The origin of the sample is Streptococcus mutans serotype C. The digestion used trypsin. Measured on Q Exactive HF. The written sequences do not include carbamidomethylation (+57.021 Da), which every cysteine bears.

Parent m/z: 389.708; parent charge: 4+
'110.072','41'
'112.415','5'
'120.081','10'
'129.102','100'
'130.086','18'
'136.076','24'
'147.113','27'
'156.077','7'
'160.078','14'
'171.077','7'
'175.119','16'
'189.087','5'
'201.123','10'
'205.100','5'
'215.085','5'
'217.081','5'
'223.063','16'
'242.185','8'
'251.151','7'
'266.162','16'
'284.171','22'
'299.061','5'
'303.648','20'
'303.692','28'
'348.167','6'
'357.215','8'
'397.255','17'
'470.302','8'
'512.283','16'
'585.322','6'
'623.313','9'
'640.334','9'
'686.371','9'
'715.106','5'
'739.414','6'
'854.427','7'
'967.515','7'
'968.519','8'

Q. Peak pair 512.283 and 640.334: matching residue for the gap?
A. The spacing comes out at 128.051. That corresponds to glutamine (Q), residue mass 128.059.

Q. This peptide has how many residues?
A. 13 residues long.

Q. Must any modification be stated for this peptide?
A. No modification to report.

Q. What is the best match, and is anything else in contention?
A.
1) MTDLKIDVQDLHK - almost certain

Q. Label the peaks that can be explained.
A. 129.102 (y1-H2O); 110.072 (imm(H)); 147.113 (y1); 284.171 (y2); 130.086 (y1-NH3); 397.255 (y3); 266.162 (y2-H2O); 512.283 (y4); 623.313 (y5-NH3); 640.334 (y5); 357.215 (internal DLK); 968.519 (y8 isotope); 967.515 (y8); 854.427 (y7); 739.414 (y6); 215.085 (b2-H2O); 205.100 (a2)